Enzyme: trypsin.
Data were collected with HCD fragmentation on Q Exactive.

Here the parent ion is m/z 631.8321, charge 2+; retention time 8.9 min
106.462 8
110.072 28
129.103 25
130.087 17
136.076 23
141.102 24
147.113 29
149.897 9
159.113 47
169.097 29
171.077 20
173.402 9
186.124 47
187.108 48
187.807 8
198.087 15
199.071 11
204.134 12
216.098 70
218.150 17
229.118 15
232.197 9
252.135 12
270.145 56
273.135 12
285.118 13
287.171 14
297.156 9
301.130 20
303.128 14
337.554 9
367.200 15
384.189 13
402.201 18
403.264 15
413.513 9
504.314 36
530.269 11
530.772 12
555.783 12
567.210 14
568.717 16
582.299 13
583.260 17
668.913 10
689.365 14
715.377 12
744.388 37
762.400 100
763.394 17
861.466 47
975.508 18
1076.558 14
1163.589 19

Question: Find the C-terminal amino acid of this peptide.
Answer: Lysine, symbol K.

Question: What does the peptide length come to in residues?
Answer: It has 11 residues.

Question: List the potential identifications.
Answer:
1. VSTNVEETK(+57.02)AK, probability 90%

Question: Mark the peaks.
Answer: 762.400: y6, 216.098: int(TN), 270.145: b3-H2O, 187.108: b2, 861.466: y7, 159.113: a2, 744.388: y6-H2O, 504.314: y4, 147.113: y1, 169.097: b2-H2O, 129.103: y1-H2O, 1163.589: y10, 402.201: b4, 975.508: y8, 130.087: y1-NH3, 218.150: y2, 198.087: int(TN-H2O), 403.264: y3, 229.118: int(VE), 303.128: int(STN), 1076.558: y9, 287.171: int(TK(+57.02)), 285.118: int(STN-H2O), 582.299: y10^2, 384.189: b4-H2O, 530.772: y9-NH3^2+i, 530.269: y9-NH3^2

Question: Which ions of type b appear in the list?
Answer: b2 and b4.

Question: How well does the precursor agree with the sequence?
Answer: Using the theoretical m/z of 631.8330, one obtains an error of -1.4 ppm.

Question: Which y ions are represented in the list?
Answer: y1, y2, y3, y4, y6, y7, y8, y9 and y10.

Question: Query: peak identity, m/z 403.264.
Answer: It is y3 at m/z 403.264: the last 3 residues (KAK), charge 1+.